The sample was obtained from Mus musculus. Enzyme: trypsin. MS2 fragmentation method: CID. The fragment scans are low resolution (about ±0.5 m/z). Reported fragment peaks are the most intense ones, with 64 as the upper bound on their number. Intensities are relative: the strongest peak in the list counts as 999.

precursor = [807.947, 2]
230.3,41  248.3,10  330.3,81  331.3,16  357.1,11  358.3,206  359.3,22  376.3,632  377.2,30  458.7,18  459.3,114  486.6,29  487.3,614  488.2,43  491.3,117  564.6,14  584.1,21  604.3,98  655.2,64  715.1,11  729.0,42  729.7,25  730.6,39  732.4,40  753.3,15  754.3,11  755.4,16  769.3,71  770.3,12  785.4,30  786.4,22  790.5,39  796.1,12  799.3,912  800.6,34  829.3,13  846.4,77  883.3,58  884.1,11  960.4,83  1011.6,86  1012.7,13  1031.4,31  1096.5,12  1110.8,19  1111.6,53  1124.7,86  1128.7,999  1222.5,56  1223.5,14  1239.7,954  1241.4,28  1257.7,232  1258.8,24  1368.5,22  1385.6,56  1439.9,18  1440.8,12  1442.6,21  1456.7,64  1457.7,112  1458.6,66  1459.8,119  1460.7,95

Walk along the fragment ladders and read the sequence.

The precursor sits at m/z 807.947 with charge 2+, so the neutral mass is 1613.879 Da.

The y series goes from the C-terminus, and its starting value is water plus a proton (19.018):
y1 376.3: +357.3 = K(+229.16)
y2 491.3: +115.0 = D
y3 604.3: +113.0 = L/I
y4 732.4: +128.1 = Q
y5 846.4: +114.0 = N
y6 960.4: +114.0 = N
y7 1031.4: +71.0 = A
y8 1128.7: +97.3 = P
y9 1257.7: +129.0 = E
Spacing between the final y ion and MH+: 357.2 = Q with the terminal +229.16

b ions: N-terminus first, starting mass one proton (1.007):
b1 358.3: +357.3 = Q with the terminal +229.16
b2 487.3: +129.0 = E
b3 584.1: +96.8 = P
b4 655.2: +71.1 = A
b5 769.3: +114.1 = N
b6 883.3: +114.0 = N
b7 1011.6: +128.3 = Q
b8 1124.7: +113.1 = L/I
b9 1239.7: +115.0 = D
Last b ion to whole peptide (MH+, less water): 357.2 = K(+229.16)

Calculated mass 1613.878 Da; matched peptide [TMT6plex]-QEPANNQIDK[TMT6plex]. Caveat: nothing in these steps tells L from I.

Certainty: secure, 99%
Interpreted peaks:
| m/z | ion |
|---|---|
| 330.3 | a1 |
| 358.3 | b1 |
| 376.3 | y1 |
| 377.2 | y1 M+1 |
| 459.3 | a2 |
| 487.3 | b2 |
| 488.2 | b2 M+1 |
| 491.3 | y2 |
| 584.1 | b3 |
| 604.3 | y3 |
| 655.2 | b4 |
| 732.4 | y4 |
| 769.3 | b5 |
| 770.3 | b5 M+1 |
| 799.3 | parent-H2O^2 |
| 846.4 | y5 |
| 883.3 | b6 |
| 884.1 | b6 M+1 |
| 960.4 | y6 |
| 1011.6 | b7 |
| 1012.7 | b7 M+1 |
| 1031.4 | y7 |
| 1111.6 | y8-NH3 |
| 1124.7 | b8 |
| 1128.7 | y8 |
| 1222.5 | b9-NH3 |
| 1223.5 | b9-NH3 M+1 |
| 1239.7 | b9 |
| 1257.7 | y9 |
| 1258.8 | y9 M+1 |